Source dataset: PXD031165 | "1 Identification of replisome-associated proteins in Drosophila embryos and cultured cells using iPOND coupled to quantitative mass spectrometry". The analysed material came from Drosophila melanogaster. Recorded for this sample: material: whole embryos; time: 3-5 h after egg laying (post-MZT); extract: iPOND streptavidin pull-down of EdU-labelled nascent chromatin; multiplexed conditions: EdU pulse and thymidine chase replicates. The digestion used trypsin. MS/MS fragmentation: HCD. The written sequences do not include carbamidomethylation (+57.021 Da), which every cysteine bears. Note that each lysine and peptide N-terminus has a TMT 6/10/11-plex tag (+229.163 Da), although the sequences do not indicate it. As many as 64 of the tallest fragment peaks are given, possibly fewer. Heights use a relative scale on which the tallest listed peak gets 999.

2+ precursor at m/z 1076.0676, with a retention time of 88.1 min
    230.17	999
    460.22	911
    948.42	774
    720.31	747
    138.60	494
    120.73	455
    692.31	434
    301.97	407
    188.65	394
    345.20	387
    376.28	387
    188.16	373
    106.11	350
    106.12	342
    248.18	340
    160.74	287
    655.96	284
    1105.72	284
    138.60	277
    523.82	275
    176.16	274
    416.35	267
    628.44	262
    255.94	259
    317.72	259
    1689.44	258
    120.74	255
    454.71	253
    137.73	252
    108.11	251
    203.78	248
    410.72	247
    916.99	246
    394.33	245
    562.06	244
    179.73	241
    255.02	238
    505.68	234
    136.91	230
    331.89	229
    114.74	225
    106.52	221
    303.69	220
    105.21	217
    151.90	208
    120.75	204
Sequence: DDMELDLTGDLSQLK, probable, 90%
Modifications: only the fixed ones
Theoretical neutral mass: 2150.1182 Da
Intensity explained: 30%
Cleavages seen: 5 of 14
Source protein: Rho GDP-dissociation inhibitor 3 (RhoGDI, Q9VW59)
Taxon: Drosophila melanogaster
Order not fixed by the main ion series: M3-E4, L5-D6, L7-L14
Peak labels: y1 (376.28) | b1 (345.20) | b2 (460.22) | b4 (720.31) | b6 (948.42) | a4 (692.31) | intact tag (230.17)